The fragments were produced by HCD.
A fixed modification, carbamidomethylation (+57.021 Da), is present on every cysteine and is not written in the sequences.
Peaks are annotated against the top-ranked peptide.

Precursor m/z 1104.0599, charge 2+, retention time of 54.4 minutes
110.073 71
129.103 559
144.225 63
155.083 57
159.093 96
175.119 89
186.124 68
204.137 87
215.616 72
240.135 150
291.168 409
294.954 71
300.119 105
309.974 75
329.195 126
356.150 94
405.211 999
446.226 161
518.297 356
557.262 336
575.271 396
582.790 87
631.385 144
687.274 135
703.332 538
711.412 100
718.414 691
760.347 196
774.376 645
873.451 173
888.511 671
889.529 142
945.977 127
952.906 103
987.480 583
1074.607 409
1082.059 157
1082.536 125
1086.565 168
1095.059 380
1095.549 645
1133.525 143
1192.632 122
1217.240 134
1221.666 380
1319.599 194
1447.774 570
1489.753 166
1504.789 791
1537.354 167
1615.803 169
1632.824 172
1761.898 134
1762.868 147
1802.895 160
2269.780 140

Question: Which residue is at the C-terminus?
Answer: The residue is lysine (K).

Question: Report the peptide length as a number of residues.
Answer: Its length is 20 residues.

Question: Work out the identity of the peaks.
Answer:
y2 +GK 204.137
y3 +S 291.168
y4 +N 405.211
y5 +I 518.297
y6 +L 631.385
y7 +S 718.414
y9 +GL 888.511
y10 +W 1074.607
y11 +F 1221.666
y13 +PE 1447.774
y14 +G 1504.789
y15 +Q 1632.824
y16 +E 1761.898
b4 446.226
b5 +E 575.271
b6 +Q 703.332
b7 +G 760.347
b10 +PEF 1133.525
b11 +W 1319.599
b16 1802.895
y1-H2O 129.103
y2-H2O 186.124
y15-NH3 1615.803
b3-H2O 300.119
b5-H2O 557.262
precursor-H2O++ 1095.059
precursor-NH3++ 1095.549
int. GP 155.083
imm(W) 159.093

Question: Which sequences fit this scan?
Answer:
* TSEKEQGPEFWGLSLINSGK - 0.99